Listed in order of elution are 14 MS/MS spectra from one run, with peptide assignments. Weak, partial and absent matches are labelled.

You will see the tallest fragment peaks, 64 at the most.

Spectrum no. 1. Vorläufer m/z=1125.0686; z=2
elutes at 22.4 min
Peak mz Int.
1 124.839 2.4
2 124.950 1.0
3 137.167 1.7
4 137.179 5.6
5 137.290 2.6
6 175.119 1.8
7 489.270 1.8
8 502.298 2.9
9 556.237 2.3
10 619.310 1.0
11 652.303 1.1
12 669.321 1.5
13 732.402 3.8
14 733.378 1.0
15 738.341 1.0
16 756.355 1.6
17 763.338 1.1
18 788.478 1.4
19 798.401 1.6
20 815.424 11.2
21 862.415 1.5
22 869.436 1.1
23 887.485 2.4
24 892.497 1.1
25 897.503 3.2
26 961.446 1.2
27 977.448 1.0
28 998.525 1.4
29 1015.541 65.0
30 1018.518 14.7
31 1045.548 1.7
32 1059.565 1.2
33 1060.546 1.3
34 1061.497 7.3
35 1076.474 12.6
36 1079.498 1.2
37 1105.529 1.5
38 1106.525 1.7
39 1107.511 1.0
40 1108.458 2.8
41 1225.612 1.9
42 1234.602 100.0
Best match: unidentified

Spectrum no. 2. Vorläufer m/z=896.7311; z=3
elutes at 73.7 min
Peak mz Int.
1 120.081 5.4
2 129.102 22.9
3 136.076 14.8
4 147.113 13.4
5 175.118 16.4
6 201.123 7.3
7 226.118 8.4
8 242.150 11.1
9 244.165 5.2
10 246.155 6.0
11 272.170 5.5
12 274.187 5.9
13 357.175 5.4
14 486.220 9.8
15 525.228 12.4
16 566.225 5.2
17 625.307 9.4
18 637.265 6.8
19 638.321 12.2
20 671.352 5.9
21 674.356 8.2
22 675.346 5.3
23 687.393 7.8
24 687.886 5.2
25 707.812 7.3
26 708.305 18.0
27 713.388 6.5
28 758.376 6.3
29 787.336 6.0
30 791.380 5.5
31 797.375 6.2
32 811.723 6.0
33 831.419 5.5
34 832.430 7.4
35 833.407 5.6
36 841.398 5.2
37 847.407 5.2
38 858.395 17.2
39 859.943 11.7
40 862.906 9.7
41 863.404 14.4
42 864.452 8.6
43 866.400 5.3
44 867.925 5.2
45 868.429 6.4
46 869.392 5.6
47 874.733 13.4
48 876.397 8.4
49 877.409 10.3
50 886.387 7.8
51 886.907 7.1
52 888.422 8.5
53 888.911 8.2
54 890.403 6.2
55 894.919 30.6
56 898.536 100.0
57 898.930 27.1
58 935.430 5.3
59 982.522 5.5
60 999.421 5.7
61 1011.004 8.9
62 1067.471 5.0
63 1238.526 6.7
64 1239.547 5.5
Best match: no peptide assigned

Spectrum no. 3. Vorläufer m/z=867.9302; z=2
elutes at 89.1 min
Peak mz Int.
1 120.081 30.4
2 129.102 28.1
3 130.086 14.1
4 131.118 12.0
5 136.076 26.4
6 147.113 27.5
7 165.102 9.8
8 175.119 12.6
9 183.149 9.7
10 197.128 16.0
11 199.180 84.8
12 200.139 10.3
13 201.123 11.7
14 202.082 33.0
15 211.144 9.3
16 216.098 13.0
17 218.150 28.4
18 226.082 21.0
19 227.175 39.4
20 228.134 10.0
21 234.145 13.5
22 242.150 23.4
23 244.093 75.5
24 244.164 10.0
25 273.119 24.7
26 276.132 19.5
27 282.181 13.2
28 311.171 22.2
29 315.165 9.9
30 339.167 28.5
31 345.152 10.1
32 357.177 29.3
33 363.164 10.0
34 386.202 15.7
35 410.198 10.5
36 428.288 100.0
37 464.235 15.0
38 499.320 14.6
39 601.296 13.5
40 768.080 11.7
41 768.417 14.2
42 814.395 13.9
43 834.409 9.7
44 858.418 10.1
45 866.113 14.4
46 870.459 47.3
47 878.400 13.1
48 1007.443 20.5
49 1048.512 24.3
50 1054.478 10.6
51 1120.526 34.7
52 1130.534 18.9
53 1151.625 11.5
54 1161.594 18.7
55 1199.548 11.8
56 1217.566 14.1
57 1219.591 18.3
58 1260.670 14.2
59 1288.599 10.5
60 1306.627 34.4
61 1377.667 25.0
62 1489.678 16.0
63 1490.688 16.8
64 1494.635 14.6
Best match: unknown

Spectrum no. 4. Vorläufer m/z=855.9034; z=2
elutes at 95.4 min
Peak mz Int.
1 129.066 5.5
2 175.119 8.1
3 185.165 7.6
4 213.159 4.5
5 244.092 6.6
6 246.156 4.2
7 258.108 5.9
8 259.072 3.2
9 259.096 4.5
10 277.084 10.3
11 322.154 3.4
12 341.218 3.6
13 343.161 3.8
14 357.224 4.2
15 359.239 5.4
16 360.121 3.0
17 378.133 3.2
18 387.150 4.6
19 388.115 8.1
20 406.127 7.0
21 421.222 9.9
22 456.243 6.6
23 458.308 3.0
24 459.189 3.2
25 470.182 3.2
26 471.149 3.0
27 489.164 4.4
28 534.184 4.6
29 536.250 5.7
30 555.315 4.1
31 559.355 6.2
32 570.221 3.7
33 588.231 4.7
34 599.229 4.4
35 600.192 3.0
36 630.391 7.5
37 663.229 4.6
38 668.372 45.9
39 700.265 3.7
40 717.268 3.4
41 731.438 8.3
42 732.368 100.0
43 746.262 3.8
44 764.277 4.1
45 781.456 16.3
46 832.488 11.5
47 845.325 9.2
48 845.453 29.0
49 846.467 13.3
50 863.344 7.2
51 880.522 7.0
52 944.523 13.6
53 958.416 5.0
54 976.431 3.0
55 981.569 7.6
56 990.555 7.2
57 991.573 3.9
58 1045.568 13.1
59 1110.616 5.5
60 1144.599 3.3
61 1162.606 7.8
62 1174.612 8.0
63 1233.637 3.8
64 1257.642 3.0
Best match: not identified
Seems to contain ions of: GAEEM[+15.9949]ETVIPVDVM[+15.9949]R (2+), giving b2 129.066, y1 175.119, b3 258.108, y2 322.154, b4 387.150, y3 421.222, b5 534.184, y4 536.250, b6 663.229, y6 732.368, b7 764.277, y7 845.453, b8 863.344, y8 944.523, b9 976.431, y9 1045.568, y10 1174.612

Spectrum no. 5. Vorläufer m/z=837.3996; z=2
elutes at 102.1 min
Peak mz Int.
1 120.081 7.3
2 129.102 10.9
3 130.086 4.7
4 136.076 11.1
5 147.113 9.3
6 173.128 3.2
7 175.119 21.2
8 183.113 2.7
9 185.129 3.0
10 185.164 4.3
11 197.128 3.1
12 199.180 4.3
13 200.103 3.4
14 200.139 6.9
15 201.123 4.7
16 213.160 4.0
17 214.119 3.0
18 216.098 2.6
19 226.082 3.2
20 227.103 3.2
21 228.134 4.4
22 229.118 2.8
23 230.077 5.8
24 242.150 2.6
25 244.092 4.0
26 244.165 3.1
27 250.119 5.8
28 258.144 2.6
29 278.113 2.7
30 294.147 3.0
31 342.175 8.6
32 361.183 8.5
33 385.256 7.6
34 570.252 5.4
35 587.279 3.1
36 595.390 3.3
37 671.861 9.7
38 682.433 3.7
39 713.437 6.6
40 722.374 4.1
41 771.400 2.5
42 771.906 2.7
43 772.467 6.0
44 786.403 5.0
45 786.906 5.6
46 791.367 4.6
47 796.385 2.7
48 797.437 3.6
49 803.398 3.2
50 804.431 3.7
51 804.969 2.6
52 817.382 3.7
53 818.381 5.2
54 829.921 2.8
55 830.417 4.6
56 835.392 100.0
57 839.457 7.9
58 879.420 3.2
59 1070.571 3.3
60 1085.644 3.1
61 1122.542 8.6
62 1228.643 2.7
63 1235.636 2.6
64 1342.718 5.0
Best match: ENNSGTC[+57.0215]LDSPLPLR at M+1
Confidence: likely, 80%
Lower-ranked matches: other (long shot, 20%)
Assignments:
175.119  y1
385.256  y3
244.092  b2
682.433  y6
797.437  y7
1070.571  y9
595.390  y5
226.082  b2-H2O
1228.643  y11
216.098  a2

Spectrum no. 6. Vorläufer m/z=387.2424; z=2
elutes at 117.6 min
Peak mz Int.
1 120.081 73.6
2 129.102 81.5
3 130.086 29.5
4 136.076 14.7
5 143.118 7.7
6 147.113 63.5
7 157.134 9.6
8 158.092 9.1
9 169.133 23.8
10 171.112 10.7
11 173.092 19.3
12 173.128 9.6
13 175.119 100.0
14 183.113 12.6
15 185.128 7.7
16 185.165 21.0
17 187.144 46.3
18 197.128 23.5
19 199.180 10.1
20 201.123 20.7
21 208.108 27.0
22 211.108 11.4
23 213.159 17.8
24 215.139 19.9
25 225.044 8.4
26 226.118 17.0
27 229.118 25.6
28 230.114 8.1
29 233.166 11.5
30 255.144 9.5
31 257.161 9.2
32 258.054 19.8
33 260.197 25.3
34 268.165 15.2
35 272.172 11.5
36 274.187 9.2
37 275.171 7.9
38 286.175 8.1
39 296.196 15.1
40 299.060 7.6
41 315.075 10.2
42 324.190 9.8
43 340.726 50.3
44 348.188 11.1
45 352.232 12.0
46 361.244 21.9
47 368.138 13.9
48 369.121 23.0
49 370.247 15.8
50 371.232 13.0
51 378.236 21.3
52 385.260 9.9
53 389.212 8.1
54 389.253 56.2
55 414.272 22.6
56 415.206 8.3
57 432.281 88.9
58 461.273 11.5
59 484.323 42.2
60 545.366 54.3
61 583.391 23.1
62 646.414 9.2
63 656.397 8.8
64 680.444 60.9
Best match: LEVATLK
Confidence: likely, 65%
Lower-ranked matches: other (long shot, 35%)
Assignments:
432.281  y4
129.102  y1-H2O
147.113  y1
130.086  y1-NH3
260.197  y2
414.272  y4-H2O
361.244  y3
378.236  p-H2O++
215.139  a2
268.165  internal ATL-H2O
324.190  b3-H2O
286.175  internal ATL

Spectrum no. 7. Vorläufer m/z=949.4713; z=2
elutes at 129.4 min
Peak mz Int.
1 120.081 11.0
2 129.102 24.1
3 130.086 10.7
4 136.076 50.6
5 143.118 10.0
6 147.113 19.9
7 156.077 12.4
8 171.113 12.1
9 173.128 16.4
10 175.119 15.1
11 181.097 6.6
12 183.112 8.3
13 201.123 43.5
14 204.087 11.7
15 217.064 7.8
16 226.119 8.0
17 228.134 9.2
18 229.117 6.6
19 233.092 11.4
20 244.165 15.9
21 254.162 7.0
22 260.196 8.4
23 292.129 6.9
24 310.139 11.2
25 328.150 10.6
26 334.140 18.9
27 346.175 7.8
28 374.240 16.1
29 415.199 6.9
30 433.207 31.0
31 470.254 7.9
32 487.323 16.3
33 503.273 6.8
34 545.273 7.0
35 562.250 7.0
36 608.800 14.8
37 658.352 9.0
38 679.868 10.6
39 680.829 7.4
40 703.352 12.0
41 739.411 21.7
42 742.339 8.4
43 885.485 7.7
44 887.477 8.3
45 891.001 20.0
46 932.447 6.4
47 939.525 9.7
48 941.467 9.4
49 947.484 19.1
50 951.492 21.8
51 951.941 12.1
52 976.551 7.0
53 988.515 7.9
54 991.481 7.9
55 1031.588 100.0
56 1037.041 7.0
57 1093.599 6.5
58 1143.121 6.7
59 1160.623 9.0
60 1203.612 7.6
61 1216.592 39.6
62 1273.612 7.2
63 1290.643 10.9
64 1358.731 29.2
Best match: no confident match

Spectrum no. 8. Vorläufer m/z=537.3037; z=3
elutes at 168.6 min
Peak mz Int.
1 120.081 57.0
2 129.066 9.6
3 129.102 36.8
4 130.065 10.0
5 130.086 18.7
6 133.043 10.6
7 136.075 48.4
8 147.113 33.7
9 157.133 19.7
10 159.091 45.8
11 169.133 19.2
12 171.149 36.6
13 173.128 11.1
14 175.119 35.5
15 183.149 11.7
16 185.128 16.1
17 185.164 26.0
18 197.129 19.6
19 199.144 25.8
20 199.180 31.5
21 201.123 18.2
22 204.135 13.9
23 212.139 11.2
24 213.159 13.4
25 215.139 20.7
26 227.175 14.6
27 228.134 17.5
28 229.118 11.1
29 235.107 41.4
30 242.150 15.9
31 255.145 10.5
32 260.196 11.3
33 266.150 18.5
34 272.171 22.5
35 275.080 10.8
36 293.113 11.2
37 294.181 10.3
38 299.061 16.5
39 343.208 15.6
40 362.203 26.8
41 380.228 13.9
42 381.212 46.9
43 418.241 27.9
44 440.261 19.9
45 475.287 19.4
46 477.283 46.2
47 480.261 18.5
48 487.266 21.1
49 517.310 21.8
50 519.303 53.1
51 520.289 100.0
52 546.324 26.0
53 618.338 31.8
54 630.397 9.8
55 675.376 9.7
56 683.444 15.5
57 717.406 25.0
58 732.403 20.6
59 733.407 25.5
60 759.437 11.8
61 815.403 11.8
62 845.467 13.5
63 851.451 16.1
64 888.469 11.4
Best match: no peptide assigned

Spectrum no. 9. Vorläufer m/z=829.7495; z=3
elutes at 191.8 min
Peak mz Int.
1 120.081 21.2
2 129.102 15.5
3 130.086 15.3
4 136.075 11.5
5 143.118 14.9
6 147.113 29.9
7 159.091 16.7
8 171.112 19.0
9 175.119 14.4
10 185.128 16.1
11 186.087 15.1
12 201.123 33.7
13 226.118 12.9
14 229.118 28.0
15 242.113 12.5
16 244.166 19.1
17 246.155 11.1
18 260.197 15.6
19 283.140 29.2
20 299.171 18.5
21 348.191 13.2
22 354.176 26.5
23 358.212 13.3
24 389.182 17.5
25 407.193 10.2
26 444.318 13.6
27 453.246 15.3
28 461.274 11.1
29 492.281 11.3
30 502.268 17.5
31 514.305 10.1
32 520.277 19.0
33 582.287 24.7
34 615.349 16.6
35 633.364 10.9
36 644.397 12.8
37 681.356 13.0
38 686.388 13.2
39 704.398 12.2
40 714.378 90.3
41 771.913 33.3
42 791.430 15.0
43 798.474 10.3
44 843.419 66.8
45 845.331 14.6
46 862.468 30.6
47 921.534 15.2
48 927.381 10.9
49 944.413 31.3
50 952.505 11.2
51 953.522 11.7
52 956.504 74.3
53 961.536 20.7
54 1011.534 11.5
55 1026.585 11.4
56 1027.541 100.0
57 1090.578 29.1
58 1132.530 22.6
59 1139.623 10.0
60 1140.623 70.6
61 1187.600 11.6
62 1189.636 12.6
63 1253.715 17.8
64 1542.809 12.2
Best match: not identified

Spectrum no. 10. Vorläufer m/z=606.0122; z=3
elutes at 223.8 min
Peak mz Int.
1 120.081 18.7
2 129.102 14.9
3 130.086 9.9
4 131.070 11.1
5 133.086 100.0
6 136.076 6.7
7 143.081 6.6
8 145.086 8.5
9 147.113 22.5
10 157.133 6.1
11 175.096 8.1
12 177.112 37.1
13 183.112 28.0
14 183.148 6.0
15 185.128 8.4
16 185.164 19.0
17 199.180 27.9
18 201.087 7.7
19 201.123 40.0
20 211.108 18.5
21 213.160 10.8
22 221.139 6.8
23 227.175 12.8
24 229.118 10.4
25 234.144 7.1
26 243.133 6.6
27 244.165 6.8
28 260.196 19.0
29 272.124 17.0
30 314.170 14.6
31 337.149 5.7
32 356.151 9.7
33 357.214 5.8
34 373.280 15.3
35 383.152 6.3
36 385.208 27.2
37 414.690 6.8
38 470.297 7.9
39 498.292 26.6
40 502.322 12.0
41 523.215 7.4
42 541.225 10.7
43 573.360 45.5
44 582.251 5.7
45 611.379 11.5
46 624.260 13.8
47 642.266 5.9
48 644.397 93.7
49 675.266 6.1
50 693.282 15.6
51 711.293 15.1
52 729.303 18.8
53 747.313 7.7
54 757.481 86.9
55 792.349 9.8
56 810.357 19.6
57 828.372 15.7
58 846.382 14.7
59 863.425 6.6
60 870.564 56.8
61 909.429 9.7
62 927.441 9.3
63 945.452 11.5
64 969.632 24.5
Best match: no confident match

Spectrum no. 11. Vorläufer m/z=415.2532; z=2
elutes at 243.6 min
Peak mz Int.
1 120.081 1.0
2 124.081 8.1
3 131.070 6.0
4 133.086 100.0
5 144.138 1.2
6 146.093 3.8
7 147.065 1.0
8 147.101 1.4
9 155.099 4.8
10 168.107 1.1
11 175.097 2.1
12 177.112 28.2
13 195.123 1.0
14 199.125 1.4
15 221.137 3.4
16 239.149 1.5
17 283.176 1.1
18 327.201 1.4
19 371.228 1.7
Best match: unidentified

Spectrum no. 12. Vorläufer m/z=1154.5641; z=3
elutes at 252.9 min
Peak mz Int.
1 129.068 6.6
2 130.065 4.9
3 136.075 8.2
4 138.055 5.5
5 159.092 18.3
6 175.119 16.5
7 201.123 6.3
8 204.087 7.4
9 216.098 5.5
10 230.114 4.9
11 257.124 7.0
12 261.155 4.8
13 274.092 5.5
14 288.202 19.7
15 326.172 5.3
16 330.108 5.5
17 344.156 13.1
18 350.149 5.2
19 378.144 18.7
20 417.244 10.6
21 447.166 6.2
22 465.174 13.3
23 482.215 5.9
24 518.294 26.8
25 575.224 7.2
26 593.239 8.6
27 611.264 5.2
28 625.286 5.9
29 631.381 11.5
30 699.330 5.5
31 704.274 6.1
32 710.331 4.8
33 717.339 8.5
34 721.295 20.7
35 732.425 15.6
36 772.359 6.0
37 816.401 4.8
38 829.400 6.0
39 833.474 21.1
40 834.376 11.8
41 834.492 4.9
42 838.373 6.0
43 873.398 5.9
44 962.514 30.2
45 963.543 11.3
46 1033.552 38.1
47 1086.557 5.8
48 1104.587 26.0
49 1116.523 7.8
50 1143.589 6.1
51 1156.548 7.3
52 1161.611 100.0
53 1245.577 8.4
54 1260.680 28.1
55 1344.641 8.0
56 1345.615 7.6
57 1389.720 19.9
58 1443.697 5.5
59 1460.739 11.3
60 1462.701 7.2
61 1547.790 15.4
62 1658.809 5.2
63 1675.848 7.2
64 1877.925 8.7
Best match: no confident match

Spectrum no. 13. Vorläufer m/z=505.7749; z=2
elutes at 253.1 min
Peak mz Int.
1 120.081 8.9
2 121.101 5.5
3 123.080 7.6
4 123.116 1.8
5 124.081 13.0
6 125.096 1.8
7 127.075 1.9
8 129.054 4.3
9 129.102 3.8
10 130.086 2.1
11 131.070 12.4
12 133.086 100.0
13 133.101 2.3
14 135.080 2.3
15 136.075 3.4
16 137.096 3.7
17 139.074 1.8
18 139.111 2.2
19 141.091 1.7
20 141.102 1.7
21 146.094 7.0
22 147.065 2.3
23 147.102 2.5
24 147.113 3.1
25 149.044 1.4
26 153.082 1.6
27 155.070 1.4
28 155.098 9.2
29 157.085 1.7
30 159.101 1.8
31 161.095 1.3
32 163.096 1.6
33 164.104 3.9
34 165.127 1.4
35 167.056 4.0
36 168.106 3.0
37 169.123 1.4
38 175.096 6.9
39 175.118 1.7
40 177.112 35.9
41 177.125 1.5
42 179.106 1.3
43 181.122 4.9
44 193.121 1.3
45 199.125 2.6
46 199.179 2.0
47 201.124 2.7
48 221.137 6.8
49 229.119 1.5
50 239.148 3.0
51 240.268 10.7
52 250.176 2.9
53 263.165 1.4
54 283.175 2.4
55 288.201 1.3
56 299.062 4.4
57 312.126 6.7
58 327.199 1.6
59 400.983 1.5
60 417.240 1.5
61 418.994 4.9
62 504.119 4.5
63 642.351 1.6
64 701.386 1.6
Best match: unidentified

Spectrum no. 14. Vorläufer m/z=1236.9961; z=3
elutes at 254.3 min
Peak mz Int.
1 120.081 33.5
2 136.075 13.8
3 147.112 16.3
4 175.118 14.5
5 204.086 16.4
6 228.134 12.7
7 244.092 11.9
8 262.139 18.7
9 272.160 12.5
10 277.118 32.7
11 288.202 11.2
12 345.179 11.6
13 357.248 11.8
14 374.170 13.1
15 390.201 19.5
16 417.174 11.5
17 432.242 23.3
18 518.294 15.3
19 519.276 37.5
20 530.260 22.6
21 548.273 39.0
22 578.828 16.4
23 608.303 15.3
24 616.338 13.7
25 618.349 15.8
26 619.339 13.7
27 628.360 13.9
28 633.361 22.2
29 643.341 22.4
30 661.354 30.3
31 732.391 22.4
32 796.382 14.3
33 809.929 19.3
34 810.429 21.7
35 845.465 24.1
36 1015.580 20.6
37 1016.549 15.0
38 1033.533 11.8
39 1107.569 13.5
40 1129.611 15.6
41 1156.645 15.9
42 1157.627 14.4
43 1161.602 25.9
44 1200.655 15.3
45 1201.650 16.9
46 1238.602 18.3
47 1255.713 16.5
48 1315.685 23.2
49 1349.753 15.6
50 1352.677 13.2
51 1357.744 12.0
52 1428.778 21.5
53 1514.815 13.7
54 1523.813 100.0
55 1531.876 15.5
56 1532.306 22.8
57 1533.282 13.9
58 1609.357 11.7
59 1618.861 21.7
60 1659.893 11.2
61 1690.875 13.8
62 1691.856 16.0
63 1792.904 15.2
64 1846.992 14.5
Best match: unidentified

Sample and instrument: In terms of species, the sample is from Homo sapiens. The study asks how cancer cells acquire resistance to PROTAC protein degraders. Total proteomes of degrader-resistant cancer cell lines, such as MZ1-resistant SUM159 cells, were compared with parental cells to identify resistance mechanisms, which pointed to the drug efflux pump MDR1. Sample conditions: strain: SUM159; material: cancer cells; resistance: MZ1-resistant; extract: total proteome. Protein digestion was performed with trypsin. The peptide ions were fragmented by HCD.